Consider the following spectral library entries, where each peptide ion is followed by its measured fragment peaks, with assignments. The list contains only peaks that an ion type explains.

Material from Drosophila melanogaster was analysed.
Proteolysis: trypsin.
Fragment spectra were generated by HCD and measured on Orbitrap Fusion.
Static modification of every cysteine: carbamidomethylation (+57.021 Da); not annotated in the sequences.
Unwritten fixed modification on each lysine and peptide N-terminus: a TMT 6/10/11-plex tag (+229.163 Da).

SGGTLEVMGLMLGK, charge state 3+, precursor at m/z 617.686
mz 230.170 abund 45 whole tag
mz 376.276 abund 38 y1
mz 433.297 abund 100 y2
mz 532.292 abund 18 b4
mz 546.379 abund 26 y3
mz 645.377 abund 47 b5
mz 677.421 abund 31 y4
mz 774.422 abund 84 b6
mz 873.490 abund 58 b7
mz 1061.552 abund 38 b9
Reliability: 99%

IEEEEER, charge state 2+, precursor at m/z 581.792
mz 112.087 abund 15 imm(R-NH3)
mz 157.108 abund 3 y1-H2O
mz 158.092 abund 26 y1-NH3
mz 175.119 abund 100 y1
mz 230.170 abund 58 whole tag
mz 231.097 abund 4 internal EE-CO
mz 241.081 abund 19 internal EE-H2O
mz 259.092 abund 14 internal EE
mz 286.150 abund 4 y2-H2O
mz 287.134 abund 11 y2-NH3
mz 304.161 abund 78 y2
mz 315.259 abund 19 a1
mz 343.254 abund 23 b1
mz 370.124 abund 8 internal EEE-H2O
mz 388.135 abund 7 internal EEE
mz 416.176 abund 2 y3-NH3
mz 433.204 abund 19 y3
mz 444.302 abund 5 a2
mz 472.296 abund 31 b2
mz 517.177 abund 3 internal EEEE
mz 562.246 abund 17 y4
mz 572.787 abund 5 precursor-H2O++
mz 573.344 abund 14 a3
mz 601.339 abund 39 b3
mz 673.279 abund 3 y5-H2O
mz 691.288 abund 22 y5
mz 702.386 abund 24 a4
mz 730.381 abund 56 b4
mz 802.319 abund 7 y6-H2O
mz 820.330 abund 27 y6
mz 831.429 abund 25 a5
mz 841.413 abund 3 b5-H2O
mz 859.423 abund 55 b5
mz 960.469 abund 11 a6
mz 988.462 abund 11 b6
Reliability: 95%